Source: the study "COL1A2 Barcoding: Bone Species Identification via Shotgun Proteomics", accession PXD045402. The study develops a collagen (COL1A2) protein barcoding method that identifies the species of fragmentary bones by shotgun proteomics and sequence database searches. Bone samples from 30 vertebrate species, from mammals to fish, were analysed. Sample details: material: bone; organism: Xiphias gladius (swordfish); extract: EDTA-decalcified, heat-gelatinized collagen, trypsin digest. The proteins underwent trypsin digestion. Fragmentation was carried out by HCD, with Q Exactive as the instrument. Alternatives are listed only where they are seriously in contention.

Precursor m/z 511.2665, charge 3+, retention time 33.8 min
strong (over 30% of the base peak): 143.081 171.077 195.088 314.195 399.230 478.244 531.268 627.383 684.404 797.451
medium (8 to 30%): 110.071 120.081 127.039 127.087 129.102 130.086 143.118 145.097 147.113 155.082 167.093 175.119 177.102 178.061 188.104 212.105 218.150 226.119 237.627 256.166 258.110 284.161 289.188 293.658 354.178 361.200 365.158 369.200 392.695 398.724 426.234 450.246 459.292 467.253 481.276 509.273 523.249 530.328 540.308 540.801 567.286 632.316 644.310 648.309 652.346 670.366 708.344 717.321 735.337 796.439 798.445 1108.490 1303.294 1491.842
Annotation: 171.077 internal P(+15.99)G; 399.230 y_9²⁺; 195.088 b_2; 797.451 y_9; 314.195 y_7²⁺; 627.383 y_7; 684.404 y_8; 143.081 internal AA; 478.244 b_5; 284.161 internal P(+15.99)GL; 129.102 y_1-H2O; 155.082 internal GP; 450.246 a_5; 735.337 b_8; 110.071 immonium H; 145.097 y_3²⁺; 167.093 a_2; 258.110 internal P(+15.99)GS; 509.273 internal P(+15.99)GPAGL; 256.166 internal LAA; 648.309 b_7; 530.328 y_6; 226.119 internal GPA; 147.113 y_1; 127.087 internal GP-CO; 218.150 y_2; 481.276 internal PAGLAA; 459.292 y_5; 365.158 b_4; 130.086 y_1-NH3; 289.188 y_3
Candidate peptides:
1) GHP(+15.99)GLP(+15.99)GSP(+15.99)GPAGLAAK (75%)